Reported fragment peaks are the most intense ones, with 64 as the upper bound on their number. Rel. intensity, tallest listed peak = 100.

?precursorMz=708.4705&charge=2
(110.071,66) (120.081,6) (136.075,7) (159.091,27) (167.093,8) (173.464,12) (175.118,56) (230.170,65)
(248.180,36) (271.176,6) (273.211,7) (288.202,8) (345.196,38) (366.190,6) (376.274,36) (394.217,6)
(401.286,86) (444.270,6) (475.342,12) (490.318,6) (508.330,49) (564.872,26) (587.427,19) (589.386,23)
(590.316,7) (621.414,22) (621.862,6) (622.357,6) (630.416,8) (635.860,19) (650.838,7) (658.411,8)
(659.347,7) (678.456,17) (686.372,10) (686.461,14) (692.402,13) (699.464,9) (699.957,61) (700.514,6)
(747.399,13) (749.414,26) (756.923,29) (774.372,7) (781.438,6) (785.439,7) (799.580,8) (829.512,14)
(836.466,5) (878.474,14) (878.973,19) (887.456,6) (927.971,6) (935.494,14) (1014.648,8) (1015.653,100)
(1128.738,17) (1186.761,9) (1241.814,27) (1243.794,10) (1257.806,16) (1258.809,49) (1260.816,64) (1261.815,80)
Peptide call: [TMT6plex]-K[TMT6plex]LVTDILR (near certain, 99%)
Modifications: a TMT 6/10/11-plex tag on the N-terminus and a TMT 6/10/11-plex tag on K1; Monoisotopic mass: 1414.9277 Da; Share of listed intensity explained: 42%; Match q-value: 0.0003; Protein: Uncharacterized protein (CTHT_0069900, G0SHG1); Residues: 119-126; Species: Chaetomium thermophilum; Observed mass: 1414.926 Da
Peaks accounted for: y1 (175.118) | y2 (288.202) | y3 (401.286) | y7 (829.512) | b1 (587.427) | b2 (700.514) | b3 (799.580) | b5 (1015.653) | b5++ (508.330) | b6 (1128.738) | b6++ (564.872) | b7 (1241.814) | b7++ (621.414) | y2-NH3 (271.176) | prec-H2O++ (699.464) | prec-NH3++ (699.957) | tag ion (230.170)

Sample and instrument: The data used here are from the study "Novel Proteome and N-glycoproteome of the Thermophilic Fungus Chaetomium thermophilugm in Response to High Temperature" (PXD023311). Source species: Thermochaetoides thermophila. The digest was prepared with trypsin. Fragmentation was carried out by HCD, with Q Exactive Plus as the instrument.